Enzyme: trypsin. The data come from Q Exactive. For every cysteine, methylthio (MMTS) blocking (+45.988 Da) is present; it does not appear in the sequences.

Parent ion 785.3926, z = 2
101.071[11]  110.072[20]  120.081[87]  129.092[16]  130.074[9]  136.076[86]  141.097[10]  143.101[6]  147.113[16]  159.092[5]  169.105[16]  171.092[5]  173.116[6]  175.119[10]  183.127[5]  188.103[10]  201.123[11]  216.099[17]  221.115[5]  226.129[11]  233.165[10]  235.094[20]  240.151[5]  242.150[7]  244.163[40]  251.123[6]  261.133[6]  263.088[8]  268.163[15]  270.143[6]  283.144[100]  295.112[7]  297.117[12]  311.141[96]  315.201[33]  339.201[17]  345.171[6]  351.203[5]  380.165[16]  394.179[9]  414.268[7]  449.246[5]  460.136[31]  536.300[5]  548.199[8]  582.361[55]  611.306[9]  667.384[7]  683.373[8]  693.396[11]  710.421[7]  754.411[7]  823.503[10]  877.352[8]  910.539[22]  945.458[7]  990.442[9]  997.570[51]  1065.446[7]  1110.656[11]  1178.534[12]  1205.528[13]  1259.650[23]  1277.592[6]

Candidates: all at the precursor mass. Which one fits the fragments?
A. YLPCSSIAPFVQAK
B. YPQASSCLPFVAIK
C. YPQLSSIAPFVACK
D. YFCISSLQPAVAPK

Candidate D: YFCISSLQPAVAPK.

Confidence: 99%
Explained peaks: 147.11 [y_1]; 244.16 [y_2]; 315.20 [y_3]; 414.27 [y_4]; 582.36 [y_6]; 710.42 [y_7]; 823.50 [y_8]; 910.54 [y_9]; 997.57 [y_10]; 1110.66 [y_11]; 1259.65 [y_12]; 311.14 [b_2]; 460.14 [b_3]; 693.40 [y_7-NH3]; 283.14 [a_2]; 201.12 [int IS]; 235.09 [int CI-CO]; 242.15 [int LQ]; 263.09 [int CI]; 339.20 [int LQP]; 101.07 [Imm-Q]; 120.08 [Imm-F]; 136.08 [Imm-Y]